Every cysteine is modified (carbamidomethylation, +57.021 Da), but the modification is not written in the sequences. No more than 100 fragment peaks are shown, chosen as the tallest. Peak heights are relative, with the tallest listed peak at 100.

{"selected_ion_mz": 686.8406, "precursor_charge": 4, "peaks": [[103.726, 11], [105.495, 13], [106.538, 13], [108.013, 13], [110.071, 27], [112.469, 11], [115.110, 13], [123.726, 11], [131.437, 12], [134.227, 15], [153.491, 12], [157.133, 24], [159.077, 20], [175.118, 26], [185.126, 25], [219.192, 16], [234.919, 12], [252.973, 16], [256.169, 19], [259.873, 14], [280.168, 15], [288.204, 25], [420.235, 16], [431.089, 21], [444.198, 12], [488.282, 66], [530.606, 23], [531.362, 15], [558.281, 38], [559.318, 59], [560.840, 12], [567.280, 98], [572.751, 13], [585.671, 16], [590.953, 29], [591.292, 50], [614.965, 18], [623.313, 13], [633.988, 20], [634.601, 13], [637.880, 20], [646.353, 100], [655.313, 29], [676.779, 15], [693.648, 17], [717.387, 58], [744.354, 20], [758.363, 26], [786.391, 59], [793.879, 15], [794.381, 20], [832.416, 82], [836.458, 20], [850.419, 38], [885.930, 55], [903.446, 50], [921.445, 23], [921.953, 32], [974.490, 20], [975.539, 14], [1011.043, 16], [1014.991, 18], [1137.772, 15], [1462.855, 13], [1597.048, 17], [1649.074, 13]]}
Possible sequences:
- LAAAGHDIALHYHSNQAAADASAAELR (high, 99%)
PTMs: none
Formula: C117H182N38O39
Theoretical neutral mass: 2743.3426 Da
Error: -3.4 ppm
Explained intensity: 59%
Backbone bonds with an ion: 13 of 26
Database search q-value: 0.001
Observed mass: 2743.333 Da
Peak annotations: 110.071 -> immonium H | 157.133 -> a2 | 159.077 -> int(AS) | 175.118 -> y1 | 185.126 -> b2 | 256.169 -> b3 | 280.168 -> y5^2+ | 288.204 -> y2 | 488.282 -> y4 | 559.318 -> y5 | 567.280 -> b16^3+ | 590.953 -> b17^3+ | 591.292 -> b17^3+ 13C | 646.353 -> y6 | 717.387 -> y7 | 786.391 -> b15^2+ | 832.416 -> y8 | 850.419 -> b16^2+ | 885.930 -> b17^2+ | 903.446 -> y9 | 921.445 -> b18^2+ | 921.953 -> b18^2+ 13C | 974.490 -> y10

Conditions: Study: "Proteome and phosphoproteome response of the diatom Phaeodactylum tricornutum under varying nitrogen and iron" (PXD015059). The proteins had been digested by trypsin. Instrument used: LTQ Orbitrap Velos.